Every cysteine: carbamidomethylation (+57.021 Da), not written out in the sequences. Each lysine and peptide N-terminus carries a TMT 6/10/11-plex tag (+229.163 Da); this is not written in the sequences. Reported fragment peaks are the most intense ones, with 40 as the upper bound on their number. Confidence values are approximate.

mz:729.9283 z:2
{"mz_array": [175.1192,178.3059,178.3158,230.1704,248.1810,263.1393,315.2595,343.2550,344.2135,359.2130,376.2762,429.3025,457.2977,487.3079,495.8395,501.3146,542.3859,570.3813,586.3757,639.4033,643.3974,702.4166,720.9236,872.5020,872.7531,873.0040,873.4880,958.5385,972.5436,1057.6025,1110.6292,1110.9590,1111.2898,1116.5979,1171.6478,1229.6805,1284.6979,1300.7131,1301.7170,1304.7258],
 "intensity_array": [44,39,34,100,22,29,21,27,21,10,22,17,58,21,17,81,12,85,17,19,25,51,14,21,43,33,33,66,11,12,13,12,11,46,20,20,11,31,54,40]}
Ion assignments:
y1+: 175.1192
y4+: 501.3146
y8+: 873.4880
y9+: 972.5436
y11+: 1116.5979
b1+: 343.2550
b3+: 487.3079
b4+: 586.3757
b5+: 643.3974
b8+: 958.5385
b9+: 1057.6025
b10+: 1171.6478
a1+: 315.2595
p-H2O++: 720.9236
cleaved tag: 230.1704
Assignment: LGSVGLSDVNIR
Confidence: very strong
Modified residues: only the fixed ones
Chemical formula: C60[13C]4H112N17[15N]O20
Residues whose order the peaks leave open: G2-S3, L6-D8

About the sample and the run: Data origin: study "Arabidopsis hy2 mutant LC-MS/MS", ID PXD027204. Taxonomy: Arabidopsis thaliana. Conditions of this sample: strain: Col-4; material: seedlings; genotype: wild type; medium: half-strength Murashige and Skoog, 1% sucrose, agar; fraction: 5. Digestion enzyme: trypsin. Fragmentation by HCD; spectra measured on Orbitrap Fusion Lumos.